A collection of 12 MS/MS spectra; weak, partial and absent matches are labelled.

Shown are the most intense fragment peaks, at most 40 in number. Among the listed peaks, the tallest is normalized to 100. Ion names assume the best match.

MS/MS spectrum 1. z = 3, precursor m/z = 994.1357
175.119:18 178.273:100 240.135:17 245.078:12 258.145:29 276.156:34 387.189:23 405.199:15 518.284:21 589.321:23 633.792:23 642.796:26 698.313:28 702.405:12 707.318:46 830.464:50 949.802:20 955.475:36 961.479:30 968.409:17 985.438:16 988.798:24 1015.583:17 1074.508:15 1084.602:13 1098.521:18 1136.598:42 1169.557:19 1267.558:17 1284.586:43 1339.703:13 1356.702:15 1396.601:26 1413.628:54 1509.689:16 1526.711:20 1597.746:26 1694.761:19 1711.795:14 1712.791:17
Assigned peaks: 1413.63: b12, 830.46: y8, 707.32: b12++, 1284.59: b11, 276.16: y2, 961.48: p-H3PO4+++, 258.15: y2-H2O, 698.31: b12-H2O++, 1396.60: b12-NH3, 642.80: b11++, 1597.75: b14, 589.32: y5, 387.19: y3-H2O, 633.79: b11-H2O++, 518.28: y4, 1526.71: b13, 1169.56: b10, 1694.76: b15-NH3, 1098.52: b9, 1712.79: b15 13C, 1015.58: y10, 968.41: b8-NH3, 1267.56: b11-NH3, 985.44: b8, 1509.69: b13-NH3, 405.20: y3, 1711.80: b15, 1084.60: y11-H3PO4, 245.08: internal DE, 702.41: y6
ID: QAQQERDELADEIANSS[Phospho]GKGALALEEK, probability 85%; or QAQQERDELADEIANS[Phospho]SGKGALALEEK, probability 15%
Positional isomers that this scan does not fully resolve.
Chemical formula: C119H199N36O51P
Mass error: +1.0 ppm
Bonds covered: 15 of 26
Measured neutral mass: 2979.385 Da

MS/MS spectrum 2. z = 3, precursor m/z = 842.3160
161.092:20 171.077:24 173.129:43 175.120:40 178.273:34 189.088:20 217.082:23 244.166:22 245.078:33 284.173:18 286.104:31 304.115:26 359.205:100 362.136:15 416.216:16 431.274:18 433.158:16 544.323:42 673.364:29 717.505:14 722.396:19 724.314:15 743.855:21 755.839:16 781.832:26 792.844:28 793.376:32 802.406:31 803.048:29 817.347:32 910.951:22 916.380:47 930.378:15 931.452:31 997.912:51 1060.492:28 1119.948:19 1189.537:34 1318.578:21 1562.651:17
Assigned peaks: 359.21: y3, 997.91: y17-H3PO4++, 916.38: y16-H3PO4++, 544.32: y5, 175.12: y1, 1189.54: y10, 245.08: internal DE, 817.35: y14++, 802.41: y7, 931.45: y8, 286.10: b3-H2O, 673.36: y6, 1060.49: y9, 304.12: b3, 781.83: y13++, 171.08: b2-H2O, 217.08: internal TD, 1318.58: y11, 161.09: a2, 189.09: b2, 1119.95: y19-H3PO4++, 1562.65: y13, 433.16: b4, 724.31: y12++
ID: STDEYS[Phospho]EADEEEEEEEGKPSR, probability 99%
Chemical formula: C97H146N25O52P
Mass error: -1.0 ppm
Bonds covered: 15 of 20
Measured neutral mass: 2523.926 Da

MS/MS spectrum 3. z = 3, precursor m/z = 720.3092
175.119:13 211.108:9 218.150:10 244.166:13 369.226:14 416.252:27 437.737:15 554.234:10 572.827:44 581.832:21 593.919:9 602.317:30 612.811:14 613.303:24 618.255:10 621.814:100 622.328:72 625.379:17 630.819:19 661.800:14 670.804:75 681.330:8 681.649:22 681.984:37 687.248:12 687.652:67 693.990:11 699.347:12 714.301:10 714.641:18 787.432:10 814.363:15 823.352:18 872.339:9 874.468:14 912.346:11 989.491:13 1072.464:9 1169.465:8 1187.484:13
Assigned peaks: none made
ID: unassigned
Measured neutral mass: 2157.906 Da

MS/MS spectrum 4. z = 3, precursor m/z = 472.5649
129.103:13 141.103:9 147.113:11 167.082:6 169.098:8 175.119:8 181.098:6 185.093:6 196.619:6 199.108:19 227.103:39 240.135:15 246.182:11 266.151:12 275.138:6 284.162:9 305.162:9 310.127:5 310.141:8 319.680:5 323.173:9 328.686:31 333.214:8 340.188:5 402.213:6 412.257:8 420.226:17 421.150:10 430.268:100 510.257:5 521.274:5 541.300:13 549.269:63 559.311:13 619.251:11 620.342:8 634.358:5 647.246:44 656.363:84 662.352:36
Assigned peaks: none made
ID: unassigned
Measured neutral mass: 1414.673 Da

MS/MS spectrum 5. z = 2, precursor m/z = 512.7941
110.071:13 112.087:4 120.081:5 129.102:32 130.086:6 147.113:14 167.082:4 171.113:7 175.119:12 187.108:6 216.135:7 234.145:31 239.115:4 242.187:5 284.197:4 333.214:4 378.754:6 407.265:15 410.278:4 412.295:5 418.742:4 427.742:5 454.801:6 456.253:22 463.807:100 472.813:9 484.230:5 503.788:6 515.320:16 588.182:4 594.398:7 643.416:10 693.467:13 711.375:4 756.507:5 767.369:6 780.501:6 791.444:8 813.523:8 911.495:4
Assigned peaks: 463.81: p-H3PO4++, 129.10: y1-H2O, 234.15: y2, 456.25: y8++, 515.32: y5-H3PO4, 407.27: y8-H3PO4++, 147.11: y1, 693.47: b7-H3PO4, 643.42: y6-H3PO4, 813.52: y8-H3PO4, 791.44: b7, 216.14: y2-H2O, 594.40: b6-H3PO4, 171.11: b2, 503.79: p-H2O++, 780.50: b8-H3PO4, 378.75: y7-H3PO4++, 130.09: y1-NH3, 187.11: internal VS, 756.51: y7-H3PO4, 427.74: y7++, 242.19: internal LK, 412.30: b4, 911.50: y8, 333.21: y3, 284.20: b3
ID: LGLKS[Phospho]LVSK, probability 99%
Chemical formula: C43H82N11O15P
Mass error: +0.7 ppm
Bonds covered: 7 of 8
Measured neutral mass: 1023.574 Da

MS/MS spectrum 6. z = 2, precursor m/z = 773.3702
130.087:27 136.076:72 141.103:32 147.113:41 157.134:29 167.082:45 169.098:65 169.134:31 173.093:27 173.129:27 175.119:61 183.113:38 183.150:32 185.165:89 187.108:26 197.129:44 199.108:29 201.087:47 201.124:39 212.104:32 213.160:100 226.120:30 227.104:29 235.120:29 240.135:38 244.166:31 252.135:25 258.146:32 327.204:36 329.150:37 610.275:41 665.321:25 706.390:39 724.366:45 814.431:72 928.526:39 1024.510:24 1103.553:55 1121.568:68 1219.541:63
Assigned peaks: none made
ID: no confident match
Measured neutral mass: 1544.726 Da

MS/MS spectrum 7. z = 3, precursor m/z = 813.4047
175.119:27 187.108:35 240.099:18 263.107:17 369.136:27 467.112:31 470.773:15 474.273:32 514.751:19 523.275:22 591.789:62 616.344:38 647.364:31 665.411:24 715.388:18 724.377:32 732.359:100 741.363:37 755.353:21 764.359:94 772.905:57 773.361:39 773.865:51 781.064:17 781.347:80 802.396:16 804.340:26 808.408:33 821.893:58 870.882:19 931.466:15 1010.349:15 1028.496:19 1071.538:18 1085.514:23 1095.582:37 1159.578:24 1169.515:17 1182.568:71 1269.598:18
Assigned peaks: none made
ID: no confident match
Measured neutral mass: 2437.192 Da

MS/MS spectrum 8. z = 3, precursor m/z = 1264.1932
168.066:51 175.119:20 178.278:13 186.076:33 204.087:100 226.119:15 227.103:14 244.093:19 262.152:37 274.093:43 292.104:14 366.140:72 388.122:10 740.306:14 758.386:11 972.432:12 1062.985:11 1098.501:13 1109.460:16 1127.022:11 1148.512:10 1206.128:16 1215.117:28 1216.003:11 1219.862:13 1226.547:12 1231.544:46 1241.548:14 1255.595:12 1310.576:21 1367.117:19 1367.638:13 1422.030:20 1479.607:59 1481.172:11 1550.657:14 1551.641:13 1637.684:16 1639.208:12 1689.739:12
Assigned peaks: none made
ID: no reliable match
Measured neutral mass: 3789.558 Da

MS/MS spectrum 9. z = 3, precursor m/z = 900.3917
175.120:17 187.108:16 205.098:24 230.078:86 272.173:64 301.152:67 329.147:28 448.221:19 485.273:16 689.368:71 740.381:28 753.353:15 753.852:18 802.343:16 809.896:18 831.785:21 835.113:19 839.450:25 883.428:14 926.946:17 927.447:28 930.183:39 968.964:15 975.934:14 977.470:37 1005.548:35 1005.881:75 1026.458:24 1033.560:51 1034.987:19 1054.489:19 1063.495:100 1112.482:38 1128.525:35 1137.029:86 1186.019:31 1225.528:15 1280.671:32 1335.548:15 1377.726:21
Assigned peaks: none made
ID: unassigned
Measured neutral mass: 2698.153 Da

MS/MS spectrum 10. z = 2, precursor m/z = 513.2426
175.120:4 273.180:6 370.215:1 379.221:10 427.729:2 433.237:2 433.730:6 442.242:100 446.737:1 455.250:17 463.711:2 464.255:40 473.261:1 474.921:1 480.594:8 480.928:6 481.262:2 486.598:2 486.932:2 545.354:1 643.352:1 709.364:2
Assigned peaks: none made
ID: not identified
Measured neutral mass: 1024.471 Da

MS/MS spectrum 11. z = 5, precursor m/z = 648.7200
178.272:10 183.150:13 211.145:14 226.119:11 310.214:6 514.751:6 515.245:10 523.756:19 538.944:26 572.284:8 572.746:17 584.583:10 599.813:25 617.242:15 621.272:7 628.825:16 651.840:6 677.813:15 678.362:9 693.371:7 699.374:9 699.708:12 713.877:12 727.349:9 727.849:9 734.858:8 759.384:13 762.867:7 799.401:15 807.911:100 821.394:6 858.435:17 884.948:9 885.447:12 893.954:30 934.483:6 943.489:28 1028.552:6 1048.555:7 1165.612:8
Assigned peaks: none made
ID: unassigned
Measured neutral mass: 3238.564 Da

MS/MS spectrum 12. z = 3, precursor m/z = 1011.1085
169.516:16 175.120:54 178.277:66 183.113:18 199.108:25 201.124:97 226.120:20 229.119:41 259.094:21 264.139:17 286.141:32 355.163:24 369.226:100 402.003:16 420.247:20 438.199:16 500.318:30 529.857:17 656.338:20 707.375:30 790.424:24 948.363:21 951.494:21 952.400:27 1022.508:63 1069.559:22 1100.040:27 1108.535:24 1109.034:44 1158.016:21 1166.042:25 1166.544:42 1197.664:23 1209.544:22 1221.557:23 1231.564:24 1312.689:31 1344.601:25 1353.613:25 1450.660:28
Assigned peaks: none made
ID: no confident match
Measured neutral mass: 3030.304 Da

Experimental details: Species listed for the study: Saccharomyces cerevisiae and Homo sapiens. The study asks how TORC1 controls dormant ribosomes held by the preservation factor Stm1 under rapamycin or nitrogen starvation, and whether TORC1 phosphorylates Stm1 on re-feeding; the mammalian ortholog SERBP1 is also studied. Instrument: Orbitrap Fusion Lumos.